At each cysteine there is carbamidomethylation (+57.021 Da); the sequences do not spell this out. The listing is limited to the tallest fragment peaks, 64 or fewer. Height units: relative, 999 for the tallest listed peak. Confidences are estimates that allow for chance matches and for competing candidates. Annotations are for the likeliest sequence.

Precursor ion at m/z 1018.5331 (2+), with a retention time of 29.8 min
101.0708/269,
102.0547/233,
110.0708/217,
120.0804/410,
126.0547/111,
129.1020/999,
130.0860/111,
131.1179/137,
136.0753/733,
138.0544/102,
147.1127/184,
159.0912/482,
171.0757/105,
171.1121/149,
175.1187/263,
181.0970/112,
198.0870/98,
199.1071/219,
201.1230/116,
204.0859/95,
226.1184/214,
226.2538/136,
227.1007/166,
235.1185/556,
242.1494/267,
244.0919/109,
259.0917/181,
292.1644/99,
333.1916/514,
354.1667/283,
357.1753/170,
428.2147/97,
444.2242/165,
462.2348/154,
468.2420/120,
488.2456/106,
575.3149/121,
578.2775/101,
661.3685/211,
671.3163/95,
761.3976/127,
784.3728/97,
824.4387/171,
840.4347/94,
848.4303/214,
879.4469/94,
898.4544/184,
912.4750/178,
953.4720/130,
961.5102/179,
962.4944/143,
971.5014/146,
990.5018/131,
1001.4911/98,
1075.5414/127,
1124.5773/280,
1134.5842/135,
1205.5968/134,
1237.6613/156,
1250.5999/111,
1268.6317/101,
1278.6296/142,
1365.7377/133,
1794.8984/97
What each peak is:
147.1127: y1 +K
333.1916: y2 +W
462.2348: y3 +E
575.3149: y4 +L
761.3976: y5 +W
848.4303: y6 +S
961.5102: y7 +L
1124.5773: y8 +Y
1237.6613: y9 +L
1365.7377: y10 +K
840.4347: y13²⁺ +AQD
1794.8984: y14 +D
242.1494: b2 +IQ
357.1753: b3 +D
428.2147: b4 +A
912.4750: b8
1075.5414: b9 +Y
129.1020: y1-H2O
130.0860: y1-NH3
444.2242: y3-H2O
953.4720: y15-NH3²⁺
101.0708: immonium Q
102.0547: immonium E
136.0753: immonium Y
159.0912: immonium W
What it could be:
#1 IQDAQDKLYLSWLEWK (90%)
Theoretical neutral mass: 2035.0415 Da
Explained intensity: 50%
Backbone bonds with an ion: 13 of 15
Neutral mass: 2035.052 Da
Order not shown by the fragments: I1-Q2, Q5-D6

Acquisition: Proteolytic enzyme: trypsin. Instrument for these spectra: Orbitrap Exploris 480.